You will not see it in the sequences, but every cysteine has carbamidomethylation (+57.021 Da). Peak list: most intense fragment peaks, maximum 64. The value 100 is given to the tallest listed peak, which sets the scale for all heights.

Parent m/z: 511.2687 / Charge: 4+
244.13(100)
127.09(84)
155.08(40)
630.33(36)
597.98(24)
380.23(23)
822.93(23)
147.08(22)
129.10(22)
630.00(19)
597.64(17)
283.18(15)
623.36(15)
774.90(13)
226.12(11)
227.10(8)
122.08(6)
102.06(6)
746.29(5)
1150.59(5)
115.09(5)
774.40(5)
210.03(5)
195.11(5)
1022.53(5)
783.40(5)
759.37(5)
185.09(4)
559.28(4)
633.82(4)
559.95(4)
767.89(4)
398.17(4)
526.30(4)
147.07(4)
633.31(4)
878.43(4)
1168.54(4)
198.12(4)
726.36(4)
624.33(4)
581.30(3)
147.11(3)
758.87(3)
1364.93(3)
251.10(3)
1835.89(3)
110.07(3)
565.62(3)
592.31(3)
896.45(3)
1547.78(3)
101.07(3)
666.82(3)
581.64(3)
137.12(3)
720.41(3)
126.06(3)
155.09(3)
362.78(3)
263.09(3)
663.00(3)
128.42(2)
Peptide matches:
1. GPPSRPSQSKDGQPPPGQPK (90%)
Mods: none | Molecular formula: C87H140N28O29 | Monoisotopic mass: 2041.0341 Da | Precursor mass error: +5.7 ppm | Cleavages seen: 7 of 19 | Precursor neutral mass: 2041.046 Da | Order taken from the database: G1-P2, S4-R5, P6-Q13, P16-P19
Ions assigned:
* 127.09 = a_2
* 155.08 = b_2
* 630.33 = y_18³⁺ isotope
* 597.98 = y_17³⁺ isotope
* 129.10 = y_1-H2O
* 630.00 = y_18³⁺
* 597.64 = y_17³⁺
* 623.36 = y_6
* 774.40 = y_15²⁺
* 759.37 = b_15²⁺ isotope
* 398.17 = internal DGQP
* 526.30 = y_5
* 147.11 = y_1
* 758.87 = b_15²⁺
* 1547.78 = y_15
* 101.07 = immonium Q
* 720.41 = y_7

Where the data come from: Sampled organism(s): Homo sapiens. Conditions of this sample: material: breast tumour tissue (FFPE) spiked with super-SILAC mix. Precursor fragmentation: HCD.